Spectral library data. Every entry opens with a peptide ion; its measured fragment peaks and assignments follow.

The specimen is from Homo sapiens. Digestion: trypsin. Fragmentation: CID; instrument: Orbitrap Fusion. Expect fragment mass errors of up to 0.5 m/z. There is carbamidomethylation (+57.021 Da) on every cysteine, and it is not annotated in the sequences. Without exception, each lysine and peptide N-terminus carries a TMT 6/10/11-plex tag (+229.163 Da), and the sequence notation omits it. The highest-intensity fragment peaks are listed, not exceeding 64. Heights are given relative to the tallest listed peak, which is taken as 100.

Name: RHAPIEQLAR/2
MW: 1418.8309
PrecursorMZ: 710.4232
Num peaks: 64
230.20 8
247.16 7
248.10 9
289.22 4
290.26 4
344.29 18
386.27 8 b(1)+
467.26 6
483.36 5
487.31 16 y(4)+
517.88 4 y(9)++
523.18 7 b(2)+
531.33 15 b(7)++
536.28 5
553.37 7
554.36 6
565.93 9
574.05 5
587.51 13
588.38 5
594.34 8 b(3)+
601.15 3
602.02 10
614.31 4
623.40 14 b(9)++
624.15 14
631.60 8
632.61 21
633.23 6
646.44 8
650.42 16
656.31 8
662.01 5
673.12 3
674.21 11 b(4)-NH3+
675.31 7
676.86 4
678.42 12
679.54 10
680.54 32
683.71 3
686.65 4
688.26 5
689.36 15
690.05 6
690.97 5
692.45 59
693.48 25
694.98 16
695.75 11
697.96 7
698.93 8
700.57 4
701.80 100 prec-H2O++
702.46 25
826.44 9 y(7)+
872.04 4
897.47 8 y(8)+
933.64 24 b(6)+
1034.57 36 y(9)+
1035.57 15 y(9)+ isotope
1245.70 8 b(9)+
1246.67 8
1264.72 6
Confidence: 99%

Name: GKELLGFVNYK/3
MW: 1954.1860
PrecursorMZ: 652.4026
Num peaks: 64
230.14 13
248.14 4
373.40 11
376.32 30 y(1)+
386.46 4
387.46 29 b(3)++
443.78 33 b(4)++
464.70 5
486.30 15
500.36 38 b(5)++
501.44 7
528.85 50 b(6)++
529.85 6
539.37 29 y(2)+
540.41 7 y(2)+ isotope
564.15 4
588.29 32
588.91 26
602.32 81 b(7)++
603.04 37
604.47 12
619.23 11
620.25 8
620.97 5
625.27 6
626.19 8
629.49 4
631.81 14
633.55 6
635.43 8 y(3)-H2O+
636.56 15
637.79 16
638.47 6
640.18 8
641.13 16
643.45 14
646.69 40 prec-H2O+++
668.34 8
695.05 5
699.94 7 b(9)-H2O++
705.99 6
709.06 45 b(9)++
714.46 7
751.58 9
752.51 27 y(4)+
753.50 6 y(4)+ isotope
758.54 4
781.18 4
790.47 8 b(10)++
799.52 5
802.85 7
820.56 11
823.16 6
855.15 5
863.68 14
890.74 17
891.62 7
898.93 68
899.70 100 y(5)+
900.77 16 y(5)+ isotope
956.52 23 y(6)+
957.54 11 y(6)+ isotope
1069.74 6 y(7)+
1070.62 6
Confidence: 99%